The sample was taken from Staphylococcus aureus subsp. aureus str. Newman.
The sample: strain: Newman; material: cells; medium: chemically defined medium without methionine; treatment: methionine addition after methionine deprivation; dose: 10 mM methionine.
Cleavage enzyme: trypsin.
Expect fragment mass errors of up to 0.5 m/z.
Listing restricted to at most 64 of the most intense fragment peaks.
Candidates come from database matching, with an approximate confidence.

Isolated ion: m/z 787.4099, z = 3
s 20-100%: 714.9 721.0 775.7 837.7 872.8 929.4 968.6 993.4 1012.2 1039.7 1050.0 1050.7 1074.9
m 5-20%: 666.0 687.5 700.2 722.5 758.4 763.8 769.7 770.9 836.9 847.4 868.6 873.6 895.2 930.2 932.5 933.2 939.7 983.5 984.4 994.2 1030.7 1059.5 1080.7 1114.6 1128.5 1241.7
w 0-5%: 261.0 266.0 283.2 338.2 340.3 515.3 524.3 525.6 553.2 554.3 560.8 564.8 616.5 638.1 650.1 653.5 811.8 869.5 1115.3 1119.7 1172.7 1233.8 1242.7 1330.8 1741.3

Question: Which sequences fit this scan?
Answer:
  AEHSFDVNEVIK[Label:13C(6)15N(2)]DFPILDQK[Label:13C(6)15N(2)] (0.99)

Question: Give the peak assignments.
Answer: y2 (283.2) | b3 (338.2) | b9^2+ (515.3) | b5-H2O (554.3) | b10^2+ (564.8) | b6 or b18-H2O^3+ (687.5) | y18-H2O^3+ (714.9) | y18^3+ (721.0) | y14^2+ (837.7) | y7 (868.6) | y7 iso1 (869.5) | y15^2+ (895.2) | y16^2+ (968.6) | y8 (983.5) | y17^2+ (1012.2) | b18-H2O^2+ (1030.7) | b18^2+ (1039.7) | y18^2+ (1080.7) | y9 (1119.7) | b10 (1128.5) | b11 (1241.7) | b11 iso1 (1242.7)

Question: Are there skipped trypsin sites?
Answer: Zero.

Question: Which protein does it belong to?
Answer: Probable cysteine desulfurase (csd, P63518), residues 2 to 21.

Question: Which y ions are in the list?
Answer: y2, y7, y8, y9, y14, y15, y16, y17 and y18.